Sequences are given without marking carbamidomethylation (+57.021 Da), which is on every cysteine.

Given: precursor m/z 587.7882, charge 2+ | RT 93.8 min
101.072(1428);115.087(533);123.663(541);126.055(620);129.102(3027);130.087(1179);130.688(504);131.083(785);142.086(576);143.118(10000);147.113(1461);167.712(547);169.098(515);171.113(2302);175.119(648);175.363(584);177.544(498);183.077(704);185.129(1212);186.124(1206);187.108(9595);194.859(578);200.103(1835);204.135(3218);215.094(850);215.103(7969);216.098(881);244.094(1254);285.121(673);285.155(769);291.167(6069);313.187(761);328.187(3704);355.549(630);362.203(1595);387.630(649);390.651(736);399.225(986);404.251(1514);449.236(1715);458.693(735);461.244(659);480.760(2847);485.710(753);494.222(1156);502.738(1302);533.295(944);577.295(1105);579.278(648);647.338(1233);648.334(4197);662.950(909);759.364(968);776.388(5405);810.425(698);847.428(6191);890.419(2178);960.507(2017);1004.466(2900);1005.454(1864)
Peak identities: 147.113 [y1+ +K], 204.135 [y2+ +G], 291.167 [y3+ +S], 404.251 [y4+ +I], 533.295 [y5+ +E], 647.338 [y6+ +N], 890.419 [y8+ +NE], 1004.466 [y9+ +N], 502.738 [y9++], 171.113 [b2+ +GI], 285.155 [b3+ +N], 129.102 [y1-H2O+], 130.087 [y1-NH3+], 186.124 [y2-H2O+], 187.108 [y2-NH3+], 494.222 [y9-NH3++], 143.118 [a2+], 579.278 [precursor-NH3++], 216.098 [int(NE-CO)], 244.094 [int(NE)]
Ranking: {"GINNENEISGK": "99%"}
PTMs: none
Error: -0.6 ppm
Explained intensity: 47%
Species: Brugia malayi
Precursor neutral mass: 1173.562 Da

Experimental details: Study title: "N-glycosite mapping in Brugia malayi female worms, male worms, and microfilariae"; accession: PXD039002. The sample analysed here came from Brugia malayi. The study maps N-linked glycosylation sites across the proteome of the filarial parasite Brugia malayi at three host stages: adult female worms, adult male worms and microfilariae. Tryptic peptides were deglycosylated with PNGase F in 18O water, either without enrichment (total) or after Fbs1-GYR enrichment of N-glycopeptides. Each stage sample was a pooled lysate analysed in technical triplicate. Protease: trypsin. Source instrument: Q Exactive.